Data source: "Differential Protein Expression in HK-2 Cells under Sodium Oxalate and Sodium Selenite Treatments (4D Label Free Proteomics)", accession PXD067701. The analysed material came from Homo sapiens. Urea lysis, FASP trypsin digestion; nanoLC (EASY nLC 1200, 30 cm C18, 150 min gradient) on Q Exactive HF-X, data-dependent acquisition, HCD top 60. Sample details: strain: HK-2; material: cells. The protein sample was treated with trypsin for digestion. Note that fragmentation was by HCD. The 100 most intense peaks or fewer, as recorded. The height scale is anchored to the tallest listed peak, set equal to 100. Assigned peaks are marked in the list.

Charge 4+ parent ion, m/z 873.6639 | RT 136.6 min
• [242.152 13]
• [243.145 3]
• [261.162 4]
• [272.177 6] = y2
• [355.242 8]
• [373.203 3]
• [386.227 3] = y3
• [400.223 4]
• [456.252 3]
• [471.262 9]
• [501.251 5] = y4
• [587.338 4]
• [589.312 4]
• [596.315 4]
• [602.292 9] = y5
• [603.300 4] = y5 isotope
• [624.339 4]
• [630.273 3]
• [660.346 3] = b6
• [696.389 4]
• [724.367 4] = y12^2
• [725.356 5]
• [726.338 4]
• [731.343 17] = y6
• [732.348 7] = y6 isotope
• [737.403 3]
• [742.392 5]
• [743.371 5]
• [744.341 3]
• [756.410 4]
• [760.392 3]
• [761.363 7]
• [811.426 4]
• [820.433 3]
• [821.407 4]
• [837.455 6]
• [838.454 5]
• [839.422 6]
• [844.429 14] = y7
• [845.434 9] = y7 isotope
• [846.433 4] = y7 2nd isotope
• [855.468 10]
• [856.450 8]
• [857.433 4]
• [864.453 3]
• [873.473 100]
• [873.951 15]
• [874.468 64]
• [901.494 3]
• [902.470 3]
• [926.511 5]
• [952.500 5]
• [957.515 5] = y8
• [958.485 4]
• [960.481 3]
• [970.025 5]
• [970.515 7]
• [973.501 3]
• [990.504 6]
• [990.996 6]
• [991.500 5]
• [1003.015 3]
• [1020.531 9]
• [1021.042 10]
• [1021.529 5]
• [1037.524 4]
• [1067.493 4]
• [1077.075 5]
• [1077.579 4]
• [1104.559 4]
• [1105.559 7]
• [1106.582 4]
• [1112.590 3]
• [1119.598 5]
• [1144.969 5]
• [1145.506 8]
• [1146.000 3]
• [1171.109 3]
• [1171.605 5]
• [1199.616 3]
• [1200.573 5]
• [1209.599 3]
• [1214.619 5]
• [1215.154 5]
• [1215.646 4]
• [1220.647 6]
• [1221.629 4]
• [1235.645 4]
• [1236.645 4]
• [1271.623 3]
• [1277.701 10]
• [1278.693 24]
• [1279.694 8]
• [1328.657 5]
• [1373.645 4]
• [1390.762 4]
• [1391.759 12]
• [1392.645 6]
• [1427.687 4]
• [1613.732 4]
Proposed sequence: LVC[+57.0215]SVTDEDGPETHFDELEDVFLLETDNPR (90%)
Elemental formula: C150H227N37O57S; Theoretical neutral mass: 3490.5722 Da; Error: +15.5 ppm; From protein: Semaphorin-3C (SEMA3C, Q99985); Residues: 288-317; Observed mass: 3490.626 Da; Stretches of unproven order: L1-T6, D7-L18, E19-F22, P29-R30